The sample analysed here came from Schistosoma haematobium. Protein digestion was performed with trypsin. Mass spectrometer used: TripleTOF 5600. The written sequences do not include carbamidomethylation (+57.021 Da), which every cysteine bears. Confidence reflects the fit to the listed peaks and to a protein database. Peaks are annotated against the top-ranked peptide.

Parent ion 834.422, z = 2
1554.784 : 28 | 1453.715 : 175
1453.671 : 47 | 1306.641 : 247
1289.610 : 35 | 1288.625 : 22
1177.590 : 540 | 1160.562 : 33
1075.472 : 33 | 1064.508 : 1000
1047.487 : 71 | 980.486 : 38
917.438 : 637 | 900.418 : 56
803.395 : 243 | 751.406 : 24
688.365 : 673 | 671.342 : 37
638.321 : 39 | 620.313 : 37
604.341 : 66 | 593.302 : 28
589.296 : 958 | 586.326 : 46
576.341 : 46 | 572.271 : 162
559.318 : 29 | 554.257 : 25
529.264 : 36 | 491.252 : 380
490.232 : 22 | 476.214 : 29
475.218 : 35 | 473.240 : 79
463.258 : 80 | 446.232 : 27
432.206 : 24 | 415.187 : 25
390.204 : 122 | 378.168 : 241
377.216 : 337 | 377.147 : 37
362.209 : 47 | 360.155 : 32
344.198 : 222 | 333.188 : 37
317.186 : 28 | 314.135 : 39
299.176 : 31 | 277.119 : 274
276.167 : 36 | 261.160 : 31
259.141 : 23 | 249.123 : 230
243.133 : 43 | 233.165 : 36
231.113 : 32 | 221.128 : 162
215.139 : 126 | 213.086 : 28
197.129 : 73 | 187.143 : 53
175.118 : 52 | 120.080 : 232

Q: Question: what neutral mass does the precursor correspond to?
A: 1666.829 Da = 2 × (m/z − 1.00728).

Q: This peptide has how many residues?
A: A total of 14 residues.

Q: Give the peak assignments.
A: 120.080 (imm(F)), 175.118 (y1), 187.143 (a2), 197.129 (b2-H2O), 213.086 (int. PD), 215.139 (b2), 221.128 (int. TF-CO), 231.113 (int. TF-H2O), 233.165 (int. LF-CO), 243.133 (int. EL), 249.123 (int. TF), 259.141 (y2-NH3), 261.160 (int. LF), 276.167 (y2), 277.119 (int. FE), 314.135 (int. PDT), 344.198 (b3-H2O), 360.155 (int. TFE-H2O), 362.209 (b3), 377.147 (int. FND), 377.216 (y3), 378.168 (int. TFE), 390.204 (int. FEL), 415.187 (int. PDTT), 463.258 (a4), 473.240 (b4-H2O), 475.218 (y4-NH3), 476.214 (int. FNDV), 490.232 (int. LFND), 491.252 (b4), 572.271 (y5-NH3), 576.341 (a5), 586.326 (b5-H2O), 589.296 (y5), 604.341 (b5), 671.342 (y6-NH3), 688.365 (y6), 751.406 (b6), 803.395 (y7), 900.418 (y8-NH3), 917.438 (y8), 980.486 (b8), 1047.487 (y9-NH3), 1064.508 (y9), 1160.562 (y10-NH3), 1177.590 (y10), 1288.625 (y11-H2O), 1289.610 (y11-NH3), 1306.641 (y11), 1453.715 (y12)

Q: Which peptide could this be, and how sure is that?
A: ITFELFNDVPDTTR
How sure: 0.99
Runners-up: -

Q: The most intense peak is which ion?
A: m/z 1064.508 = y9; the last 9 residues (FNDVPDTTR), charge 1+.

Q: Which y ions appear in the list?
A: y1, y2, y3, y5, y6, y7, y8, y9, y10, y11 and y12.

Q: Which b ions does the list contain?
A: b2, b3, b4, b5, b6 and b8.

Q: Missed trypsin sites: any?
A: Count: 0.